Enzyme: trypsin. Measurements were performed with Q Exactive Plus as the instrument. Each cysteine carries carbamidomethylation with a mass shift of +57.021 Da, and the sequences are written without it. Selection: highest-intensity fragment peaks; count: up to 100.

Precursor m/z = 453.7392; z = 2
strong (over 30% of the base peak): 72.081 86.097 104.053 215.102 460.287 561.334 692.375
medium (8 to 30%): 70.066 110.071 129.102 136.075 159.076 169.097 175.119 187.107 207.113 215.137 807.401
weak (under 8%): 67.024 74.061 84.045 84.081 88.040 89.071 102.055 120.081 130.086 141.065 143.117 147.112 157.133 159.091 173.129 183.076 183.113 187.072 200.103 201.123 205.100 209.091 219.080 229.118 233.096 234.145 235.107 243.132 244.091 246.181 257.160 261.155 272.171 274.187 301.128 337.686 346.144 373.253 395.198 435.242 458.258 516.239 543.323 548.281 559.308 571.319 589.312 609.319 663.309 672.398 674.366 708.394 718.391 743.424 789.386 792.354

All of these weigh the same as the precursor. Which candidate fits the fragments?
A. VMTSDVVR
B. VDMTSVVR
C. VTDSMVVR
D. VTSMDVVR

The peptide is VDMTSVVR (B). Per candidate, the matched b and y ions number 4 for A, 9 for B, 5 for C and 5 for D.

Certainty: almost certain, 99%
Assignments: 72.081 = Imm-V; 74.061 = Imm-T; 88.040 = Imm-D; 104.053 = Imm-M; 175.119 = y1; 187.107 = a2; 205.100 = int MT-CO; 215.102 = b2; 233.096 = int MT; 257.160 = y2-NH3; 274.187 = y2; 337.686 = y6-H2O++; 346.144 = b3; 373.253 = y3; 395.198 = y7-H2O++; 460.287 = y4; 543.323 = y5-H2O; 561.334 = y5; 674.366 = y6-H2O; 692.375 = y6; 789.386 = y7-H2O; 807.401 = y7